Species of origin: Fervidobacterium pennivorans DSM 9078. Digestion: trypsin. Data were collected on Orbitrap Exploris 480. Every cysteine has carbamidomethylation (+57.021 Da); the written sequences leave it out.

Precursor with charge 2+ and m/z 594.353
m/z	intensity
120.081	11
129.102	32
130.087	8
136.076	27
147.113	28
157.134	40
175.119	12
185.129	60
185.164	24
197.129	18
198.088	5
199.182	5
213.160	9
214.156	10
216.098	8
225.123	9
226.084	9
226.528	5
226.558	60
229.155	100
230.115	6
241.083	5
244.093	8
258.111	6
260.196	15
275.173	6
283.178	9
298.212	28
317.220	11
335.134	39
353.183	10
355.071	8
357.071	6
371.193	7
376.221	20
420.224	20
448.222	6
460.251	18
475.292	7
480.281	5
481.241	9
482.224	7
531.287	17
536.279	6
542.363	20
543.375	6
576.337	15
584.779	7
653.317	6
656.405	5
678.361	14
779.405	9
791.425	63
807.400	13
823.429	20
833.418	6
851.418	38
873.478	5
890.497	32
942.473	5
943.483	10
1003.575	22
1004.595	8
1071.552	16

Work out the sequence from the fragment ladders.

The 2+ precursor at m/z 594.353 corresponds to a neutral mass of 1186.691 Da.

y ladder as read from the C-terminus, with water plus a proton (19.018) as the base:
y1 147.113: +128.095 = K
y2 275.173: +128.060 = Q
y3 376.221: +101.048 = T
y4 475.292: +99.071 = V
y5 576.337: +101.045 = T
y7 791.425: +215.088 = tentatively N + T, or Q + S, order unknown
y8 890.497: +99.072 = V
y9 1003.575: +113.078 = L/I
Gap between the last y ion and the whole peptide (MH+): 184.12 = tentatively A + L/I, order unknown

Here is the b series, read from the N-terminus and starting from a proton (1.007):
b2 185.129: +184.122 = tentatively A + L/I, order unknown
b3 298.212: +113.083 = L/I

Sequence with mass gaps: [184.122]LV[215.088]TVTQK. Leu and Ile weigh the same, so both are written L.

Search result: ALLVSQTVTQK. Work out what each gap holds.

Gap 184.122 -> AL (184.121)
Gap 215.088 -> SQ (215.091)
Whole peptide: calculated 1186.692 Da, measured 1186.691.

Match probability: 99%
Labelled peaks:
* 791.425 = y7
* 185.129 = b2
* 157.134 = a2
* 129.102 = y1-H2O
* 890.497 = y8
* 147.113 = y1
* 298.212 = b3
* 1003.575 = y9
* 376.221 = y3
* 576.337 = y5
* 130.087 = y1-NH3
* 475.292 = y4
* 275.173 = y2
* 873.478 = y8-NH3